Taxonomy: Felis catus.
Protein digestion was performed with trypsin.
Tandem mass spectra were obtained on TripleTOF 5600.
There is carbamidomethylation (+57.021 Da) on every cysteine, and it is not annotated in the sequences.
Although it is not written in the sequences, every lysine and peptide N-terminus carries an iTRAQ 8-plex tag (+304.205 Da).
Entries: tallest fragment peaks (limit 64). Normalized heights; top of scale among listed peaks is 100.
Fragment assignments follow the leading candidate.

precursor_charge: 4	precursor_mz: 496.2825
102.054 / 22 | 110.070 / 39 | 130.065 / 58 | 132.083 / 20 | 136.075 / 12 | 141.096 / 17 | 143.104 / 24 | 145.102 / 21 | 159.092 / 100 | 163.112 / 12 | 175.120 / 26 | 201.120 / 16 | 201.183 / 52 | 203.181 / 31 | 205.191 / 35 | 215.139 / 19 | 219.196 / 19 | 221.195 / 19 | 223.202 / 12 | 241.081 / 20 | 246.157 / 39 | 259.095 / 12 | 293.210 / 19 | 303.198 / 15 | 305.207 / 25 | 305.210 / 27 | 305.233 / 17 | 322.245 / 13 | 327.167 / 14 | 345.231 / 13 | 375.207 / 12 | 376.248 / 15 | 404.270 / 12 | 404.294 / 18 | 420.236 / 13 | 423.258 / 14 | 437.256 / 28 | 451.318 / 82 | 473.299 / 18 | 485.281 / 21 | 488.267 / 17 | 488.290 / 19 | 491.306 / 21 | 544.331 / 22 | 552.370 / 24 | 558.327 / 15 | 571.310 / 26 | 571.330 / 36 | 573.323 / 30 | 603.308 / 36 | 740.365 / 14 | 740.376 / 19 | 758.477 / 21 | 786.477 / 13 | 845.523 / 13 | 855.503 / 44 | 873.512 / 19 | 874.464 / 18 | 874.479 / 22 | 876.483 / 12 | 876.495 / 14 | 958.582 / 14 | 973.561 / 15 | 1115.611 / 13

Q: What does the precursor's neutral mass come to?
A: A neutral mass of 1981.101 Da follows from (m/z − 1.00728) × 4.

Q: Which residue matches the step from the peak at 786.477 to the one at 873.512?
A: Observed difference: 87.035. Matching residue: serine (S). Residue mass: 87.032.

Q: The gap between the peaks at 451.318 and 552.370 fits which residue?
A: That is a gap of 101.052, so it matches threonine (T) (residue mass 101.048).

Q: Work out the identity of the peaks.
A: 102.054: E immonium, 159.092: W immonium, 437.256: b5²⁺, 451.318: y1, 485.281: b6-NH3²⁺, 552.370: y2, 558.327: b7²⁺, 573.323: b2-NH3, 786.477: b4, 855.503: b5-H2O, 873.512: b5

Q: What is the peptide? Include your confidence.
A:
* REPVSLEEWTK, probability 99%

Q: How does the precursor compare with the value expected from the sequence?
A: m/z calculated: 496.2846. Resulting error: -4.3 ppm.

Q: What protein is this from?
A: Rab-GAP TBC domain-containing protein (TBC1D15, A0ABI7WUA8), residues 314 to 324.